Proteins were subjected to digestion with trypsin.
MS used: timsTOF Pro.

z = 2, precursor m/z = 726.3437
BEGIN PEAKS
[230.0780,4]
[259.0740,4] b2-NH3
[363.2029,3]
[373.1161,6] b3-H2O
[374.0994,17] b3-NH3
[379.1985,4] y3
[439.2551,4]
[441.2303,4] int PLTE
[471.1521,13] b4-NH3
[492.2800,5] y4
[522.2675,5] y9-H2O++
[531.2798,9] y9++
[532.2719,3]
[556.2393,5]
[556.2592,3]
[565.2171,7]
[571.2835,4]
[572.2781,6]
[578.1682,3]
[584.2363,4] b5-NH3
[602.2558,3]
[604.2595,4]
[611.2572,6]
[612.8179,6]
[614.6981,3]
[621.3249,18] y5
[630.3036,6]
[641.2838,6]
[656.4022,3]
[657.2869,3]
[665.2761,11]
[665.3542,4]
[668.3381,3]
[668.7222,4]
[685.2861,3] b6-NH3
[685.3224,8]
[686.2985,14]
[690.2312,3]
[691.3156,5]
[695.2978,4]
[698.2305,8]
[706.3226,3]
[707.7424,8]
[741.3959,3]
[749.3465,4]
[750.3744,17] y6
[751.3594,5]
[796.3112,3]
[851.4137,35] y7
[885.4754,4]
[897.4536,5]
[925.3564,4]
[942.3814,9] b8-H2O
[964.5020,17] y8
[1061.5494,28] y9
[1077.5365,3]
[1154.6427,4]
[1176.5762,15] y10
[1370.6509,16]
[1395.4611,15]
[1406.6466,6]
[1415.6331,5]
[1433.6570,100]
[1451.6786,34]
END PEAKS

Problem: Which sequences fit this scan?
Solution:
1) QM[+15.9949]DPLTEELMTK: 0.99

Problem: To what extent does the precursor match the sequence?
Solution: We calculate m/z 726.3415, so the error is +3.1 ppm.

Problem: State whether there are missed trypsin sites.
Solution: Missed sites: 0.